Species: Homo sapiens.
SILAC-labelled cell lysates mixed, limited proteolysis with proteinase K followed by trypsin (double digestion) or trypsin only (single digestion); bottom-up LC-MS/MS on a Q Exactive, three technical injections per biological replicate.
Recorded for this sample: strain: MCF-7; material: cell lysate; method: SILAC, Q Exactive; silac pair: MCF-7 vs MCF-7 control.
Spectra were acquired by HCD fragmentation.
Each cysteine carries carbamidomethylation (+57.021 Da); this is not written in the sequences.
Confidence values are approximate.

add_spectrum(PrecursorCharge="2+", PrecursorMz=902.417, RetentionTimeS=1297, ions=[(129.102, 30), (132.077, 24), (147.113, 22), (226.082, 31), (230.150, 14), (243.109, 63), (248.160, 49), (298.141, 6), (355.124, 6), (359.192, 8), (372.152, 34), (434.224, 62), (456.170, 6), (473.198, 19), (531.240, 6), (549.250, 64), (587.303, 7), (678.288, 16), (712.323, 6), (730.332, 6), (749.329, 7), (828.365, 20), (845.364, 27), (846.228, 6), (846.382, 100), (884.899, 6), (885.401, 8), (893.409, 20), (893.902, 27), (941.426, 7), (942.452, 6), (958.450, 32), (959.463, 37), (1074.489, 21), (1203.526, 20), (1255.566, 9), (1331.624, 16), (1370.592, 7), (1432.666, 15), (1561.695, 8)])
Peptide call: NQETKEDLPAEN(deam)GETK, probability 99%
Modifications: deamidation on N12
Molecular formula: C73H118N20O33
Calculated mass: 1802.8170 Da
Organism: Homo sapiens
Observed mass: 1802.819 Da
Order not fixed by the main ion series: N1-Q2, G13-E14
Fragment ions: y8 (846.382), y5 (549.250), b2 (243.109), y4 (434.224), y2 (248.160), y9 (959.463), b3 (372.152), b8 (958.450), b2-NH3 (226.082), y1-H2O (129.102), precursor-NH3^2+ (893.902), b7 (845.364), y1 (147.113), y10 (1074.489), y11 (1203.526), y8-H2O (828.365), precursor-H2O^2+ (893.409), b4 (473.198), y6 (678.288), y12 (1331.624), y13 (1432.666), y2-H2O (230.150), b11 (1255.566), y14 (1561.695), y3-H2O (359.192), b8-NH3 (941.426), b12 (1370.592), y7 (749.329), y9-NH3 (942.452), int. PAE (298.141), b6 (730.332), b3-NH3 (355.124), b6-H2O (712.323), b4-NH3 (456.170), y5-H2O (531.240)